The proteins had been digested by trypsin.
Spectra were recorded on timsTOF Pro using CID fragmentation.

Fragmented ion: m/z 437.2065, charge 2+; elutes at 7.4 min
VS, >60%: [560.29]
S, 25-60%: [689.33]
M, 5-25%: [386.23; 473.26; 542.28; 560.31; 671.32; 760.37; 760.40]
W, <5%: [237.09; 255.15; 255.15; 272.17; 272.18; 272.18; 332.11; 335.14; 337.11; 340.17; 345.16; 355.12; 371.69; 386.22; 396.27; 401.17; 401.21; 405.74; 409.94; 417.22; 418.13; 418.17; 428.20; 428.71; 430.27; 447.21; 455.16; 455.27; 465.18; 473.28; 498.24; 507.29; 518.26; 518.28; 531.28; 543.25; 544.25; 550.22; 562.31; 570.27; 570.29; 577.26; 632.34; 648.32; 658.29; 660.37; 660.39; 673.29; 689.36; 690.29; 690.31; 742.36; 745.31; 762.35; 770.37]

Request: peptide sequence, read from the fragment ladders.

The precursor is at m/z 437.2065, its charge is 2+, and its neutral mass is 872.398 Da.

The y ladder begins at 19.018 (water plus a proton) and is read from the C-terminus:
y2 272.17: +253.15 = possibly P + R
y3 386.22: +114.05 = N
y4 473.26: +87.04 = S
y5 560.29: +87.03 = S
y6 689.33: +129.04 = E
y7 760.37: +71.04 = A
Remainder from the last y ion to MH+: 113.04 = A with the terminal +42.01

Partial sequence: [Acetyl]-AAESSN[gap 253.15].

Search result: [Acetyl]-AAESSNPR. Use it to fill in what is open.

- PR: calculated 253.154, observed 253.15
Calculated mass 872.399 Da; observed 872.398 Da.

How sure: 99%
Matched peaks:
y2-NH3	255.15
y2	272.17
y7-H2O++	371.69
y3	386.22
b4	401.17
p-H2O++	428.20
y4	473.26
y5-H2O	542.28
y5-NH3	543.25
y5	560.29
y6-H2O	671.32
y6	689.33
y7-H2O	742.36
y7	760.37